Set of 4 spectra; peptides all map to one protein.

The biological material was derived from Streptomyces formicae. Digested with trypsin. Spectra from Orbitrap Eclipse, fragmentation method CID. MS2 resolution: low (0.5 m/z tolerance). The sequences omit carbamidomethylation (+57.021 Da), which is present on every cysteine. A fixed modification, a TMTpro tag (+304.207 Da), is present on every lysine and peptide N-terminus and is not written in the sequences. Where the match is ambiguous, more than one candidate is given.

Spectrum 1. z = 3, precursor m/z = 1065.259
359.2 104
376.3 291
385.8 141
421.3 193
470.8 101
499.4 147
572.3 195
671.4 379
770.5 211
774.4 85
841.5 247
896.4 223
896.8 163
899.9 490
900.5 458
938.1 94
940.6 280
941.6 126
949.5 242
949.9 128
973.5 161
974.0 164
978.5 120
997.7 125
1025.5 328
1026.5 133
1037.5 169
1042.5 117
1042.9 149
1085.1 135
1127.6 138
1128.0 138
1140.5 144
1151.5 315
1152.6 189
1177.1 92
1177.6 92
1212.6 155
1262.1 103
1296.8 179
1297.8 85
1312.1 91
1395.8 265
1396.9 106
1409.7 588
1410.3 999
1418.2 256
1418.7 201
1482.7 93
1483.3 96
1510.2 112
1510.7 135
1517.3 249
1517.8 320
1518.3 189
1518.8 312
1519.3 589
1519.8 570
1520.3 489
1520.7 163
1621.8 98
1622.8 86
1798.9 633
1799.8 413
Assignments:
y3	359.2
y8	896.4
y9	1025.5
y10	1140.5
y13	1798.9
y13 2+	899.9
y14 2+	949.5
y16 2+	1042.9
y18 2+	1128.0
y19 2+	1177.6
y20 2+	1212.6
y21 2+	1262.1
y22 2+	1312.1
y24 2+	1409.7
b1	376.3
b3	572.3
b4	671.4
b5	770.5
b5 2+	385.8
b6	841.5
b6 2+	421.3
b7	940.6
b7 2+	470.8
b8	997.7
b8 2+	499.4
b11	1296.8
b12	1395.8
b14	1621.8
b16 2+	1085.1
b22 2+	1418.2
b24 2+	1510.7
b7 M+1	941.6
y9 M+1	1026.5
b11 M+1	1297.8
b12 M+1	1396.9
b14 M+1	1622.8
y13 M+1	1799.8
Hits:
#1 APVVVAVGLGEVPEKDETYGTDALR 99%

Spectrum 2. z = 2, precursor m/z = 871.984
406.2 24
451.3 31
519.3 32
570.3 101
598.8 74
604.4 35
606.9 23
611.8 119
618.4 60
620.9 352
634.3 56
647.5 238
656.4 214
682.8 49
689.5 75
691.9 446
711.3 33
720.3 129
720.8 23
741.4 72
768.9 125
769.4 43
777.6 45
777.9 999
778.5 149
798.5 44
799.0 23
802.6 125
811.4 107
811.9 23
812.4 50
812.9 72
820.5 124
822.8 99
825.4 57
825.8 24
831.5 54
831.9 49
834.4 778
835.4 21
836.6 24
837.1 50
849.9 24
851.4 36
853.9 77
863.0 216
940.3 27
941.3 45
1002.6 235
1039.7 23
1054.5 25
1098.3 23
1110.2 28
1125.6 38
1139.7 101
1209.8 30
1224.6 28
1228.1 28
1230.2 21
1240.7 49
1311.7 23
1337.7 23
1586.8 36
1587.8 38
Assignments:
y7	604.4
y8	741.4
y11	1054.5
y12	1125.6
y13	1224.6
y14	1337.7
b1	406.2
b2	519.3
b3	618.4
b4	689.5
b5	802.6
b7	1002.6
b8	1139.7
b8 2+	570.3
b9	1240.7
b9 2+	620.9
b10	1311.7
b10 2+	656.4
b11 2+	691.9
b12 2+	720.3
b13 2+	777.9
b14 2+	834.4
b9-H2O 2+	611.8
b10-H2O 2+	647.5
b13-H2O 2+	768.9
p-H2O 2+	863.0
Hits:
#1 TLVALAEHTAAGDLG 99%

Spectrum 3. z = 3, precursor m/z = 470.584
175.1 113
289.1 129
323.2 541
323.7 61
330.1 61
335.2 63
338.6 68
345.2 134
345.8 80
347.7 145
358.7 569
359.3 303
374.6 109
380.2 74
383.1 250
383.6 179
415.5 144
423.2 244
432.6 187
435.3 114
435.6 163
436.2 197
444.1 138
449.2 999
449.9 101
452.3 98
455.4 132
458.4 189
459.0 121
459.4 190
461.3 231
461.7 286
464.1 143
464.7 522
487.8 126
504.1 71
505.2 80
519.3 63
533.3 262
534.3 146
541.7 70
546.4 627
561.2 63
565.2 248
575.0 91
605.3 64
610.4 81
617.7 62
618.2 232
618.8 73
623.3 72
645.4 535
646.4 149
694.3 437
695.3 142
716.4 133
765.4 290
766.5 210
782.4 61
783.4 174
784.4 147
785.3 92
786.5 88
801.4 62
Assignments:
y1	175.1
y2	289.1
y3	436.2
y4	565.2
y5	694.3
y5 2+	347.7
y6	765.4
y6 2+	383.1
y7 2+	432.6
b3	546.4
b4	645.4
b4 2+	323.2
b5	716.4
b5 2+	358.7
b6 2+	423.2
b7 2+	487.8
b8 2+	561.2
b9 2+	618.2
y5-H2O 2+	338.6
p-H2O 3+	464.7
b4 M+1	646.4
y5 M+1	695.3
Hits:
#1 AVAVAEEM[Oxidation]NR 99%

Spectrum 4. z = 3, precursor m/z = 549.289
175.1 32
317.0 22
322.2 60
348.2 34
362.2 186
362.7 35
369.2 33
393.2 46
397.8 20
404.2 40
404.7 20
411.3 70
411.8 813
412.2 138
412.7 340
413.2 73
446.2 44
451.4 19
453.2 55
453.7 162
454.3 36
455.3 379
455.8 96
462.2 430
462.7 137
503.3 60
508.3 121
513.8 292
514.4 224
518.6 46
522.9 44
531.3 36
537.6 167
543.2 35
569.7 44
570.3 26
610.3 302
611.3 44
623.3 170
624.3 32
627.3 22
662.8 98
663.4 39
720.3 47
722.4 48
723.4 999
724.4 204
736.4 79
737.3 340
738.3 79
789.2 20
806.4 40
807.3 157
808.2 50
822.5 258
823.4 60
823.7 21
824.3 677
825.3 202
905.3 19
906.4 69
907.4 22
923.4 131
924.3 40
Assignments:
y1	175.1
y2	322.2
y3	393.2
y4	508.3
y5	623.3
y6	737.3
y6 2+	369.2
y7	824.3
y8	923.4
y8 2+	462.2
b3	610.3
b4	723.4
b4 2+	362.2
b5	822.5
b5 2+	411.8
b6 2+	455.3
b10 2+	662.8
b11 2+	736.4
y6-NH3	720.3
y7-H2O	806.4
y7-NH3	807.3
y8-NH3	906.4
b7-H2O 2+	503.3
b3 M+1	611.3
y5 M+1	624.3
b4 M+1	724.4
y6 M+1	738.3
y7-NH3 M+1	808.2
b5 M+1	823.4
y7 M+1	825.3
y8-NH3 M+1	907.4
y8 M+1	924.3
Hits:
#1 TFGIVSNDDAFR 99%

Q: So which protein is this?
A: Probable cytosol aminopeptidase (pepA, A0A291Q6F0).

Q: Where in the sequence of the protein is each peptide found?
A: APVVVAVGLGEVPEKDETYGTDALR (77-101), AVAVAEEMNR (188-197), TFGIVSNDDAFR (399-410), TLVALAEHTAAGDLG (501-515).

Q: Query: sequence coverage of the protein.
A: A total of 62 of 515 residues (12%).